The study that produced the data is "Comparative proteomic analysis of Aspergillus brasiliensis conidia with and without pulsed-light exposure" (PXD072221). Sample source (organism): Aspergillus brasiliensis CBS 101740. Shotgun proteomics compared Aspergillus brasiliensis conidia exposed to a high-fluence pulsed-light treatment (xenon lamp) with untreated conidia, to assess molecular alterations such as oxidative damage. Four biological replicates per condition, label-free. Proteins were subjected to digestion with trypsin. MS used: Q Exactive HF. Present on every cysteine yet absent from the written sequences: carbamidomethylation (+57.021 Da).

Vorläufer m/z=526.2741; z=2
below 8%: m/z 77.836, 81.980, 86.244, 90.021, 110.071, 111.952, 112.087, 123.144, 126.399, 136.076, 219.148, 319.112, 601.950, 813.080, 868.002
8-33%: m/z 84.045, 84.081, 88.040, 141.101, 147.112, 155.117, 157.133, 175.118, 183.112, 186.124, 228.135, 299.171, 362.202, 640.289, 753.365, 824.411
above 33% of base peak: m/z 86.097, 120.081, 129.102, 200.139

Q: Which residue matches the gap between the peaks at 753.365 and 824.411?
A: The distance between the peaks is 71.046, which fits the residue mass of alanine (A), 71.037.

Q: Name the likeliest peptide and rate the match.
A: NIAIDYNTK
Conf.: 99%

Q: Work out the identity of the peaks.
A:
- 84.081: K-NH3 immonium
- 86.097: L/I immonium
- 88.040: D immonium
- 129.102: y1-H2O
- 136.076: Y immonium
- 147.112: y1
- 200.139: a2
- 228.135: b2
- 299.171: b3
- 362.202: y3
- 640.289: y5
- 753.365: y6
- 824.411: y7

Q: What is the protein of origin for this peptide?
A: Cholesterol oxidase (ASPBRDRAFT_204420, A0A1L9URA2), residues 674 to 682.

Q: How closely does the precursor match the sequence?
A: Theoretical m/z 526.2746; mass error -0.9 ppm.

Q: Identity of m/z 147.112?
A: m/z: 147.112 | Ion: y1 | Description: the last residue (K), charge 1+

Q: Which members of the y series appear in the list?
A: y1, y3, y5, y6 and y7.